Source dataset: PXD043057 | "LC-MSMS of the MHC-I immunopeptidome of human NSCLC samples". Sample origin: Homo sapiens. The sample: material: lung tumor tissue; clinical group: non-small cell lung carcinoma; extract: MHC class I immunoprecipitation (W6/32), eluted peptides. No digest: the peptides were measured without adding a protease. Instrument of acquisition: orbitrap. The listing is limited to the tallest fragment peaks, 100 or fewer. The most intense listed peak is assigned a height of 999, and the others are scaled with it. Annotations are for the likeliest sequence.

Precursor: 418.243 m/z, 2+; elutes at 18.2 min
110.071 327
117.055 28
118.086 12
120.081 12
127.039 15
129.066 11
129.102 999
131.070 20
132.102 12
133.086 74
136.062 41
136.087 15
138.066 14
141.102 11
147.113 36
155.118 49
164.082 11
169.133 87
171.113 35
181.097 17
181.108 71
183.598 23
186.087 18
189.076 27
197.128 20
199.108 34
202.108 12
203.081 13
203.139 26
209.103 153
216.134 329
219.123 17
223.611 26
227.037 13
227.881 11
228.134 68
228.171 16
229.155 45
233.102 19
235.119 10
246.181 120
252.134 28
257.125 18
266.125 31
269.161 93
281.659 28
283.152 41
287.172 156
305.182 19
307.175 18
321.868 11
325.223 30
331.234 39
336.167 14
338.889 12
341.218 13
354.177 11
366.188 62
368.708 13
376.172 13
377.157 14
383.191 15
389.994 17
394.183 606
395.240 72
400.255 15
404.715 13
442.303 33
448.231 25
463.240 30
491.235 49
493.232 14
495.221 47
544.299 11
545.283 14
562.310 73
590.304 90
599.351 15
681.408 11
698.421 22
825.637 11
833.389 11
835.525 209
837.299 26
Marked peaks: b4 (394.18); immonium H (110.07); b2 (209.10); y2 (246.18); b6 (590.30); a6 (562.31); a2 (181.11); a4 (366.19); b5 (491.24); y2-NH3 (229.16); y4 (442.30); b3 (266.13); a5 (463.24); internal PVK (325.22); y7 (698.42); internal AGQ (257.13); y2-H2O (228.17); b4-NH3 (377.16); b4-H2O (376.17); y1 (118.09); internal AGQP (354.18)
Likeliest peptide: HAGQPVKV
Posterior probability: 99%
Other contenders: none
Modified residues: none; Bonds covered: 7 of 7; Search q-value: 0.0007; Species: Homo sapiens; Precursor neutral mass: 834.471 Da